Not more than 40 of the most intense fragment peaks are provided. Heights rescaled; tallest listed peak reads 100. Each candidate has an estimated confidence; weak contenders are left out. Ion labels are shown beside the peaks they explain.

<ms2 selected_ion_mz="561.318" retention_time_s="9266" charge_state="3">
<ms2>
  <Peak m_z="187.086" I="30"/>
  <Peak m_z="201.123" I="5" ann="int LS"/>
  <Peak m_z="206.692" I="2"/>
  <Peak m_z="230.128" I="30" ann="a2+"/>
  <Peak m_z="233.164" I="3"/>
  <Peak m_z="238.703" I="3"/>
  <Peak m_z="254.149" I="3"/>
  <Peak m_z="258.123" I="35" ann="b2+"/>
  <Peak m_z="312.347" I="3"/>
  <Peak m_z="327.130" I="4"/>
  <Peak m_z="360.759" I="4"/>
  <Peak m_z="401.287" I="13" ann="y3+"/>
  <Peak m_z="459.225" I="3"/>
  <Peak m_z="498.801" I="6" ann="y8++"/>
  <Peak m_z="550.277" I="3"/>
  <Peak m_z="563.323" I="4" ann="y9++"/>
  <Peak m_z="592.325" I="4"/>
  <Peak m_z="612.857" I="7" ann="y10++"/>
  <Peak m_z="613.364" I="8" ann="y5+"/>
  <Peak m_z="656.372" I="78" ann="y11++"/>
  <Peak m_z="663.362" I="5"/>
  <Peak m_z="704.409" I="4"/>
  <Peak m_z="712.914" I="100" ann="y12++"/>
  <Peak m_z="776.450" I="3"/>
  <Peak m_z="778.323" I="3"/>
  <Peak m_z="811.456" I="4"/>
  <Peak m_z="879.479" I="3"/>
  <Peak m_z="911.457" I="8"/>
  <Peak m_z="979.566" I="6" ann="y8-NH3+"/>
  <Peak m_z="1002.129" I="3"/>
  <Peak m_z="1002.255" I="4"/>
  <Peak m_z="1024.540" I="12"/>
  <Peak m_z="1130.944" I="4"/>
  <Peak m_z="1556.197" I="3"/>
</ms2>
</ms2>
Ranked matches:
1) AWLSVENLRPDLIR (prob. 99%)
Modified residues: none
Matched intensity: 71%
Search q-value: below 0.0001
Protein match: Outer membrane efflux protein, putative (CT0758, Q8KED1)
Location: 228-241
Species: Chlorobaculum tepidum

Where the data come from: The sample was prepared from Chlorobaculum tepidum TLS. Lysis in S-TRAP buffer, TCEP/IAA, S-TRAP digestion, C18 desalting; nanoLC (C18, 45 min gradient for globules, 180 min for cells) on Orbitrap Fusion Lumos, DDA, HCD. Conditions of this sample: material: whole cell lysate; time: 40 hours post incubation. Cleavage enzyme: trypsin. Note that fragmentation was by HCD.